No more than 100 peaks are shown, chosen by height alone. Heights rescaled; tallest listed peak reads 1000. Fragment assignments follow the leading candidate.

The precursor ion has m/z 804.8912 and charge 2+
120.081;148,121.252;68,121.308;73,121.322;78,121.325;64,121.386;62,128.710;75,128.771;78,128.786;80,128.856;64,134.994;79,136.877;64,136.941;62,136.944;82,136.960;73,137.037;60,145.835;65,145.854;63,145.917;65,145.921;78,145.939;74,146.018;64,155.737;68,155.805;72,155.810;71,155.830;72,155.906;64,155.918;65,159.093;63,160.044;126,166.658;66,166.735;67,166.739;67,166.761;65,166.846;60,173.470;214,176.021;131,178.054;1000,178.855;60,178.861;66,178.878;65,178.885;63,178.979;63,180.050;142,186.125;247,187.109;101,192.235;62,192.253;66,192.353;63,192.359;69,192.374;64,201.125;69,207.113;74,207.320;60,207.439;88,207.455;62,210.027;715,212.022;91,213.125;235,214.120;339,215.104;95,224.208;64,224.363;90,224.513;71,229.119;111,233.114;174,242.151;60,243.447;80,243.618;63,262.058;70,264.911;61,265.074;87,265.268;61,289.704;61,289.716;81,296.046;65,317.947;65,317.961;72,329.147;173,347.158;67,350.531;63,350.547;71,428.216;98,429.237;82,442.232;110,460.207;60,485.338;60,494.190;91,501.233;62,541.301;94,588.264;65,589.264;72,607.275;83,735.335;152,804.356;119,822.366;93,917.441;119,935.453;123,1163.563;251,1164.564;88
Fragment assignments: 233.114: y(2) +VD, 347.158: y(3) +N, 494.190: b(5), 607.275: b(6) +L, 735.335: b(7) +Q, 822.366: b(8) +S, 935.453: b(9) +I, 1163.563: b(11) +LD, 215.104: y(2)-H2O, 329.147: y(3)-H2O, 428.216: y(4)-H2O, 589.264: b(6)-H2O, 917.441: b(9)-H2O, 207.113: a(2), 120.081: imm(F), 1164.564: b(11) M+1
Shortlist:
1. FSSGDLQSILDVNVD | 0.99
Modifications: none
Calculated monoisotopic mass: 1607.7679 Da
Error: -0.0 ppm
Bonds covered: 8 of 14
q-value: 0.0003
From protein: Exported protein (KsCSTR_20780, Q1Q2W2)
Protein positions: 502-516
Measured neutral mass: 1607.768 Da
Stretches of unproven order: F1-D5, L10-D11, V14-D15

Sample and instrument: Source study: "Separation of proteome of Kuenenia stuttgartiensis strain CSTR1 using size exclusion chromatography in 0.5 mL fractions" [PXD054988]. Sampled organism(s): Candidatus Kuenenia stuttgartensis. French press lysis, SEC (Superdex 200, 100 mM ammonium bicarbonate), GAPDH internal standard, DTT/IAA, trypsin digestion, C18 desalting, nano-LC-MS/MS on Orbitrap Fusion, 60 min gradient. Experimental condition: run type: fraction series; strain: CSTR1; material: cell extract; extract: size exclusion fraction F3 (0.5 mL); fraction: F3. The digestion used trypsin. Instrument: Orbitrap Fusion; fragmentation: HCD.